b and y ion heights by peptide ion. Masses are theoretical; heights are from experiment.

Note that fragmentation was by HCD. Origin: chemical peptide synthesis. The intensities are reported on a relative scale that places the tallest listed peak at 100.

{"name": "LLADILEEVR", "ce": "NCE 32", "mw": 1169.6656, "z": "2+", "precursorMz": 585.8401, "mzs": [175.119, 227.175, 274.187, 298.213, 403.230, 413.239, 526.324, 532.273, 645.357, 758.441, 873.468, 944.505, 1057.589], "intensities": [17, 75, 9, 9, 6, 20, 6, 23, 42, 23, 35, 100, 15], "annotation": ["y1", "b2", "y2", "b3", "y3", "b4", "b5", "y4", "y5", "y6", "y7", "y8", "y9"]}

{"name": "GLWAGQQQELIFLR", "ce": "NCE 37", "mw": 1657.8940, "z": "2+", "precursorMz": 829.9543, "mzs": [171.113, 175.119, 288.203, 357.192, 428.229, 435.271, 485.251, 548.355, 613.309, 661.440, 741.368, 790.482, 918.541, 1046.599, 1174.658, 1231.679, 1302.716, 1488.796], "intensities": [9, 34, 17, 29, 12, 52, 4, 25, 3, 33, 1, 25, 37, 39, 17, 100, 63, 6], "annotation": ["b2", "y1", "y2", "b3", "b4", "y3", "b5", "y4", "b6", "y5", "b7", "y6", "y7", "y8", "y9", "y10", "y11", "y12"]}

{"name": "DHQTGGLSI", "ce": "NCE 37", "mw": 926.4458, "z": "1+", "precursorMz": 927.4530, "mzs": [219.134, 253.093, 381.152, 482.199, 596.242], "intensities": [6, 100, 31, 5, 8], "annotation": ["y2", "b2", "b3", "b4", "b6"]}

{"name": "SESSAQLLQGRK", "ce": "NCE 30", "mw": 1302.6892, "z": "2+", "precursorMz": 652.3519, "mzs": [147.113, 217.082, 303.214, 304.114, 360.235, 391.146, 421.764, 457.283, 462.183, 488.294, 500.799, 544.315, 579.299, 590.242, 601.378, 608.836, 703.326, 714.462, 816.410, 842.521, 913.558, 944.468, 1000.590, 1087.622, 1157.591], "intensities": [9, 68, 2, 20, 45, 6, 7, 13, 9, 55, 23, 100, 1, 12, 72, 14, 14, 65, 6, 69, 35, 2, 27, 54, 5], "annotation": ["y1", "b2", "y2", "b3", "y3", "b4", "y7++", "y8++", "b5", "y4", "y9++", "y10++", "b11++", "b6", "y5", "y11++", "b7", "y6", "b8", "y7", "y8", "b9", "y9", "y10", "b11"]}

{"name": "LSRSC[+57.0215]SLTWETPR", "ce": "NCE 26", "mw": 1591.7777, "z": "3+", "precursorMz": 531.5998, "mzs": [175.119, 201.123, 272.172, 344.674, 346.163, 373.219, 395.198, 402.705, 453.229, 502.262, 546.269, 688.341, 691.319, 740.354, 789.389, 804.403, 902.473, 905.451, 1091.530], "intensities": [10, 5, 7, 10, 5, 23, 9, 4, 10, 65, 3, 100, 26, 7, 50, 32, 3, 28, 5], "annotation": ["y1", "b2", "y2", "y5++", "b6++", "y3", "y6++", "b7++", "b8++", "y4", "b9++", "y5", "b6", "y12++", "y6", "b7", "y7", "b8", "b9"]}

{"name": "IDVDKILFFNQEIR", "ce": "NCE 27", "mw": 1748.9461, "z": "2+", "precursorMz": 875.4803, "mzs": [175.119, 229.118, 288.203, 328.187, 417.246, 443.214, 545.304, 571.309, 654.377, 659.347, 684.393, 711.891, 761.425, 797.477, 806.416, 818.938, 944.545, 953.484, 1066.568, 1091.614, 1179.652, 1205.656, 1307.747, 1333.715, 1422.774, 1462.758, 1521.842, 1575.842], "intensities": [7, 10, 10, 5, 4, 20, 4, 20, 20, 15, 50, 13, 26, 25, 37, 9, 11, 66, 100, 5, 53, 1, 6, 1, 6, 3, 1, 2], "annotation": ["y1", "b2", "y2", "b3", "y3", "b4", "y4", "b5", "y10++", "y5", "b6", "y11++", "y12++", "b7", "y6", "y13++", "b8", "y7", "y8", "b9", "y9", "b10", "y10", "b11", "y11", "b12", "y12", "b13"]}

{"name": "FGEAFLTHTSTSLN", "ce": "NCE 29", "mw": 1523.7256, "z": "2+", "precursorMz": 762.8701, "mzs": [133.061, 205.097, 246.145, 334.140, 405.177, 552.245, 622.304, 665.329, 759.363, 860.411, 903.436, 973.495, 1004.484, 1091.516, 1120.563, 1191.600, 1192.563, 1279.595, 1377.664, 1392.679], "intensities": [100, 57, 49, 58, 39, 12, 27, 9, 19, 29, 12, 28, 20, 14, 29, 21, 19, 29, 10, 11], "annotation": ["y1", "b2", "y2", "b3", "b4", "b5", "y6", "b6", "y7", "y8", "b8", "y9", "b9", "b10", "y10", "y11", "b11", "b12", "y13", "b13"]}

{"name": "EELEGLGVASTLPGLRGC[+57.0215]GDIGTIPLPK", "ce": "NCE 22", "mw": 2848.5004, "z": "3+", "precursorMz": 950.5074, "mzs": [244.166, 259.092, 372.177, 454.302, 501.219, 558.241, 671.325, 692.374, 728.346, 825.953, 827.415, 838.540, 882.495, 898.452, 920.467, 976.535, 985.484, 1012.054, 1061.588, 1090.099, 1146.641, 1175.152, 1199.615, 1239.673, 1296.215], "intensities": [5, 10, 9, 5, 10, 7, 22, 6, 9, 66, 19, 4, 18, 14, 6, 37, 6, 86, 17, 100, 15, 27, 6, 10, 6], "annotation": ["y2", "b2", "b3", "y4", "b4", "b5", "b6", "y13++", "b7", "y16++", "b8", "y8", "y17++", "b9", "b18++", "y19++", "b10", "y20++", "y21++", "y22++", "y23++", "y24++", "b12", "y25++", "y26++"]}

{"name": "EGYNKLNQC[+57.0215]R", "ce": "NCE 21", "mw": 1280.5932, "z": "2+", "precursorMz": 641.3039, "mzs": [175.119, 335.150, 463.208, 466.740, 548.272, 576.783, 577.251, 592.273, 690.335, 705.357, 818.430, 819.400, 932.473], "intensities": [11, 8, 9, 35, 19, 100, 67, 14, 68, 23, 17, 11, 14], "annotation": ["y1", "y2", "y3", "y7++", "y8++", "y9++", "y4", "b5", "y5", "b6", "y6", "b7", "y7"]}

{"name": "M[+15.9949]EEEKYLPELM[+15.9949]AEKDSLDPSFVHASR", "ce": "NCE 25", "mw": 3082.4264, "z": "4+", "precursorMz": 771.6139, "mzs": [175.119, 235.627, 262.151, 277.085, 285.161, 333.188, 358.696, 402.212, 406.128, 450.738, 470.247, 486.916, 508.251, 535.170, 569.315, 583.258, 608.309, 639.800, 640.316, 665.823, 690.320, 713.317, 715.681, 716.384, 728.662, 729.870, 753.376, 794.392, 803.416, 826.329, 829.910, 850.428, 900.469, 903.428, 917.756, 934.918, 939.413, 1015.496, 1034.976, 1092.490, 1165.508, 1184.532], "intensities": [2, 8, 2, 3, 5, 7, 7, 2, 2, 100, 15, 1, 4, 2, 11, 2, 2, 2, 5, 3, 1, 3, 6, 9, 4, 4, 6, 2, 4, 3, 4, 2, 8, 2, 2, 2, 9, 2, 4, 38, 2, 3], "annotation": ["y1", "y4++", "y2", "b2", "y5++", "y3", "y6++", "y7++", "b3", "y8++", "y4", "y13+++", "y9++", "b4", "y5", "b9++", "y11++", "b10++", "y17+++", "y12++", "b17+++", "b11++", "y19+++", "y6", "b18+++", "y13++", "y20+++", "y14++", "y7", "b6", "y15++", "y22+++", "y8", "y16++", "b23+++", "b15++", "b7", "y9", "b17++", "b18++", "b9", "b20++"]}

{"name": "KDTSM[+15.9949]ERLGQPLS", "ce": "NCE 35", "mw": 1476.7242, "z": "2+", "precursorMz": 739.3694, "mzs": [106.050, 219.134, 244.129, 316.187, 345.177, 432.209, 432.698, 444.245, 517.750, 567.285, 581.780, 630.306, 686.848, 770.452, 864.388, 899.495, 977.472, 1034.494, 1046.530, 1133.562, 1162.552, 1234.610, 1349.637], "intensities": [2, 22, 38, 100, 12, 3, 2, 3, 8, 3, 69, 38, 22, 15, 5, 17, 3, 24, 7, 8, 38, 11, 10], "annotation": ["y1", "y2", "b2", "y3", "b3", "b4", "b7++", "y4", "b9++", "y10++", "b10++", "b11++", "b12++", "y7", "b7", "y8", "b8", "b9", "y9", "y10", "b10", "y11", "y12"]}

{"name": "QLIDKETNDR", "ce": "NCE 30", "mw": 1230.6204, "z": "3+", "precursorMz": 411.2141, "mzs": [175.119, 242.150, 290.146, 381.691, 404.189, 439.204, 495.746, 505.237, 529.262, 552.288, 634.279, 762.374, 877.401], "intensities": [42, 2, 15, 42, 36, 66, 37, 100, 2, 6, 89, 16, 26], "annotation": ["y1", "b2", "y2", "y6++", "y3", "y7++", "y8++", "y4", "b9++", "y9++", "y5", "y6", "y7"]}

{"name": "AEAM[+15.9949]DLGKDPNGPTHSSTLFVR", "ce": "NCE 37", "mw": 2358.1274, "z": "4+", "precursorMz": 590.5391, "mzs": [175.119, 201.087, 272.124, 274.187, 401.216, 421.256, 473.759, 534.340, 572.809, 601.320, 635.388, 658.341, 706.868, 722.420, 763.371, 764.381, 809.452, 856.939, 913.481, 946.510, 1047.558, 1144.611, 1201.632, 1412.728], "intensities": [75, 59, 16, 14, 12, 23, 25, 13, 11, 42, 19, 24, 100, 33, 12, 40, 94, 28, 12, 41, 15, 16, 15, 15], "annotation": ["y1", "b2", "b3", "y2", "y11+++", "y3", "y8++", "y4", "y10++", "y11++", "y5", "y12++", "y13++", "y6", "y21+++", "y14++", "y7", "y16++", "y17++", "y8", "y9", "y10", "y11", "y13"]}